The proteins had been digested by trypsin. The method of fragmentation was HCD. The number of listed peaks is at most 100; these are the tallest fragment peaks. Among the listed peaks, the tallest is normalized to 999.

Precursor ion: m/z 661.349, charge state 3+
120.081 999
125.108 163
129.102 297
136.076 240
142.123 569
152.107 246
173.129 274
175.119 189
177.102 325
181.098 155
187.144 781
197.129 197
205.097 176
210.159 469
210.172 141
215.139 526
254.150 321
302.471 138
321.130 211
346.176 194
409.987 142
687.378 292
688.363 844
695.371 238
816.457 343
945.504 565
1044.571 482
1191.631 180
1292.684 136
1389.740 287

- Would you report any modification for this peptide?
  Yep: deamidation on Q14.

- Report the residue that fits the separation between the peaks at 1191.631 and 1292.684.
  The spacing of 101.053 matches threonine (T), whose residue mass is 101.048.

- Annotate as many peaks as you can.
  175.12 = y1 +R, 688.36 = y6, 816.46 = y7 +K, 945.50 = y8 +E, 1044.57 = y9 +V, 1191.63 = y10 +F, 1292.68 = y11 +T, 1389.74 = y12 +P, 695.37 = y12^2+, 215.14 = b2 +LT, 197.13 = b2-H2O, 254.15 = b3-H2O, 187.14 = a2, 177.10 = internal-GF-CO, 205.10 = internal-GF, 346.18 = internal-PTF, 120.08 = imm. F

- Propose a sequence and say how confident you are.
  {"LTGFSSPTFVEKPQ(deam)ISSR": "fairly confident"}

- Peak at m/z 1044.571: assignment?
  The peak at m/z 1044.571 belongs to y9, i.e. the last 9 residues (VEKPQISSR), charge 1+.

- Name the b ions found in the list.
  b2.

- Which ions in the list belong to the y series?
  y1, y6, y7, y8, y9, y10, y11 and y12.